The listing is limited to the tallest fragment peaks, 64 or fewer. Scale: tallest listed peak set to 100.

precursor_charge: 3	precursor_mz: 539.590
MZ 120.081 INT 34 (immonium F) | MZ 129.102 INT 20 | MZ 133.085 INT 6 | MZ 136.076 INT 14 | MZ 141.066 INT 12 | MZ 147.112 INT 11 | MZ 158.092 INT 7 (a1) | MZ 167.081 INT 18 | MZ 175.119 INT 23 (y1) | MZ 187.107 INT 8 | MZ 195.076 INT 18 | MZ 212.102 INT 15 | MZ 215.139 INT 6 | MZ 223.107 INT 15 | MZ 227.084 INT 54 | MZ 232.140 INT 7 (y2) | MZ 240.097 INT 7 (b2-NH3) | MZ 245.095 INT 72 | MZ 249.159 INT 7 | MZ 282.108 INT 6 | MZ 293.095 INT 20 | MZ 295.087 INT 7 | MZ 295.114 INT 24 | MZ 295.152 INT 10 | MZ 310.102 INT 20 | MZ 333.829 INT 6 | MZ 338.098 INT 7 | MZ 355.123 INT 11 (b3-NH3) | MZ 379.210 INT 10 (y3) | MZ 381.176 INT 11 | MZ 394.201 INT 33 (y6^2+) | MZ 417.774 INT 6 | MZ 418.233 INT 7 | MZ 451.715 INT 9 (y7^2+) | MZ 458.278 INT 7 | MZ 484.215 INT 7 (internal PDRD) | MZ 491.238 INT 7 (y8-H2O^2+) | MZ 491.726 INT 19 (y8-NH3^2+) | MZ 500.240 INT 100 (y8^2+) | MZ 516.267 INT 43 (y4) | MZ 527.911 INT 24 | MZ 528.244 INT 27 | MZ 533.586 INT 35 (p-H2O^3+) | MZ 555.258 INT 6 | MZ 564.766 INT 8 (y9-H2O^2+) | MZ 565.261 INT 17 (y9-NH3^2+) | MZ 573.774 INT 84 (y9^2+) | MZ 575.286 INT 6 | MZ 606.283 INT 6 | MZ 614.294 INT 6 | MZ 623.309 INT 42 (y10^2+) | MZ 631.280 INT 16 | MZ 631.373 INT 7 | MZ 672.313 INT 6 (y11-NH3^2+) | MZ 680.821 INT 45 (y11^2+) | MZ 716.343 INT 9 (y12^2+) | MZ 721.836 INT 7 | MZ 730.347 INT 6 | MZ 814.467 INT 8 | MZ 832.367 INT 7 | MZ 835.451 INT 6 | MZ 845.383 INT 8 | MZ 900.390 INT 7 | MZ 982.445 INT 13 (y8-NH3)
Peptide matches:
1. (+57.02)-QADVFPDRDHFGR: 0.75
Neutral mass: 1615.748 Da

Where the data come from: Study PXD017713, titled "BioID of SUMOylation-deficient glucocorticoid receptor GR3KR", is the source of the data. The biological source of the sample is Homo sapiens. Digestion: trypsin. For these measurements the instrument was LTQ Orbitrap Elite and fragmentation was done by HCD.